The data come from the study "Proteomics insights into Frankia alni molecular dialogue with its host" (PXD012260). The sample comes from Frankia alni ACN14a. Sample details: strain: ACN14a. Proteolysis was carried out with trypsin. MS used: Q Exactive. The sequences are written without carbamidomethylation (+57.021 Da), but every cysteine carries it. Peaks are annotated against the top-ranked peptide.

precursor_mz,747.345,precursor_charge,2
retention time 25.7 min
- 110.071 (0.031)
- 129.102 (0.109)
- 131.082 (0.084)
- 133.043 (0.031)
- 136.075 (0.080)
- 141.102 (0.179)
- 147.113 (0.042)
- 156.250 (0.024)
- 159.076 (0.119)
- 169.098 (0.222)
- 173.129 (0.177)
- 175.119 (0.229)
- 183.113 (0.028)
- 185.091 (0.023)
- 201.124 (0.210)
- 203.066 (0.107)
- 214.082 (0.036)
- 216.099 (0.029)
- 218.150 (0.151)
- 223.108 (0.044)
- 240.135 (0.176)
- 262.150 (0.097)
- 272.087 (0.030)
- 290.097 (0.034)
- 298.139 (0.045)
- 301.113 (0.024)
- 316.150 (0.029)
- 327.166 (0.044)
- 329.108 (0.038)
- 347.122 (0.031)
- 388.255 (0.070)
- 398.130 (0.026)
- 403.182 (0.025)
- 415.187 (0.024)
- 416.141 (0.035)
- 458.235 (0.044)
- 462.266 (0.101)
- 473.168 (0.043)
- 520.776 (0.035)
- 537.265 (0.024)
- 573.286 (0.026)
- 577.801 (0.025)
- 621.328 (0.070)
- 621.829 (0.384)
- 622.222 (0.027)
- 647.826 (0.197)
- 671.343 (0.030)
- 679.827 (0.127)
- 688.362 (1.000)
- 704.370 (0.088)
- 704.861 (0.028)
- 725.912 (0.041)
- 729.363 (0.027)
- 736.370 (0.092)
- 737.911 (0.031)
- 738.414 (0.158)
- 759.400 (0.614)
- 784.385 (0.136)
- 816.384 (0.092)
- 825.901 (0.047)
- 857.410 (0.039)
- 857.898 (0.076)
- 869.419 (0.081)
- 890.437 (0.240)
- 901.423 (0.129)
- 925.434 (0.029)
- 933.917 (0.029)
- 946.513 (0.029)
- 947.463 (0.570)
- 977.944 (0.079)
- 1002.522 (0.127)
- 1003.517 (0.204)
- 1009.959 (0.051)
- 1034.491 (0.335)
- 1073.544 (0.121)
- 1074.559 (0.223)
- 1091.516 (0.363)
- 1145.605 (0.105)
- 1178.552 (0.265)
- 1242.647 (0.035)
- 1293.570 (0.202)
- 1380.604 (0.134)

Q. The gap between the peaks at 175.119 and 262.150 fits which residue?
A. Delta = 87.031; match: serine (S) (residue mass 87.032).

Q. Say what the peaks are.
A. 175.119 (y1), 262.150 (y2), 462.266 (y4), 688.362 (y6), 759.400 (y7), 890.437 (y8), 947.463 (y9), 1034.491 (y10), 1091.516 (y11), 1178.552 (y12), 1293.570 (y13), 1380.604 (y14), 201.124 (b2), 316.150 (b3), 403.182 (b4), 671.343 (y6-NH3), 183.113 (b2-H2O), 298.139 (b3-H2O), 173.129 (a2), 141.102 (internal AP-CO), 169.098 (internal AP), 203.066 (internal SD), 272.087 (internal SDS-H2O), 290.097 (internal SDS), 347.122 (internal SDSG)

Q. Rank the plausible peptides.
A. ISDSGSGMAPETVSR 90%

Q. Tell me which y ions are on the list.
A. y1, y2, y4, y6, y7, y8, y9, y10, y11, y12, y13 and y14.

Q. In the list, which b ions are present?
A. b2, b3 and b4.

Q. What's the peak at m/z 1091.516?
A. The ion y11 accounts for m/z 1091.516: the last 11 residues (GSGMAPETVSR), charge 1+.